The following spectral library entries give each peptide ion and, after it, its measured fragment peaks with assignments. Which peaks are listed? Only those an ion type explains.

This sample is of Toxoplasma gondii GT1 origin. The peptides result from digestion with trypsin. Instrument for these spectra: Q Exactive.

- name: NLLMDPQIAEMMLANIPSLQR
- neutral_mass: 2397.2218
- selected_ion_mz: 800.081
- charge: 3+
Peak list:
pk 175.119 6 (y1)
pk 200.139 34 (a2)
pk 201.087 3 (AE internal)
pk 226.118 10 (PQ internal)
pk 228.134 20 (b2)
pk 299.171 3 (LAN internal)
pk 300.676 5 (y5(2+))
pk 303.176 4 (y2)
pk 313.221 3 (a3)
pk 339.201 6 (PQI internal)
pk 341.146 3 (DPQ internal)
pk 341.217 26 (b3)
pk 410.241 5 (PQIA internal)
pk 503.293 5 (y4)
pk 539.282 7 (PQIAE internal)
pk 583.317 7 (y5-NH3)
pk 587.281 6 (b5)
pk 600.346 100 (y5)
pk 713.433 11 (y6)
pk 810.448 3 (y7-NH3)
pk 812.398 7 (b7)
pk 827.472 34 (y7)
pk 881.486 4 (y8-NH3)
pk 898.508 33 (y8)
pk 925.470 8 (b8)
pk 994.558 4 (y9-NH3)
pk 1011.598 20 (y9)
pk 1125.563 15 (b10)
pk 1142.632 11 (y10)
pk 1239.564 3 (b11-NH3)
pk 1256.602 10 (b11)
pk 1273.659 6 (y11)
pk 1387.661 4 (b12)
pk 1402.718 5 (y12)
pk 1473.734 8 (y13)
Estimated probability: 0.99